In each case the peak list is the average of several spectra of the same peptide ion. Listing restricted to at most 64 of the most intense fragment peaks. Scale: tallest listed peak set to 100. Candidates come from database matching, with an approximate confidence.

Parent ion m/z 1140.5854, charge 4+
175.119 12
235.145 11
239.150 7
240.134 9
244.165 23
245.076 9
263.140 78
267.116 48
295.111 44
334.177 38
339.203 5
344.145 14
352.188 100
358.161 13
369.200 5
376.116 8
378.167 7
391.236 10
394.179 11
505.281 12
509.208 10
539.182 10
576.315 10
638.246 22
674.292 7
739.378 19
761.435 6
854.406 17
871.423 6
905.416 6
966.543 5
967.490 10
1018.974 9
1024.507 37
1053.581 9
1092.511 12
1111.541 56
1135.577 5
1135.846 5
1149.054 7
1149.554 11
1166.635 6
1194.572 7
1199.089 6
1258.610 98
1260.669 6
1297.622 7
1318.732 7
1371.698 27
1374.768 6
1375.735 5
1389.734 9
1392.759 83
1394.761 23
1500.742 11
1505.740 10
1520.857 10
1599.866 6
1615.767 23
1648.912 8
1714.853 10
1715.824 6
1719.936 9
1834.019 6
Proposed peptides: {"MDGN(deam)KQEAALGAGAAHSEALN(deam)FIVN(deam)TILAQKPELSAQLTAIGHR": "low, 60%"}
Fragment annotation: y1 +R at 175.119, y3 +GH at 369.200, y9 at 966.543, y10 +S at 1053.581, y13 +PEL at 1392.759, y14 +K at 1520.857, y15 +Q at 1648.912, y16 +A at 1719.936, y24^2 at 1318.732, y13-H2O at 1374.768, y13-NH3 at 1375.735

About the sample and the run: Sample origin: Escherichia coli. Note that fragmentation was by HCD.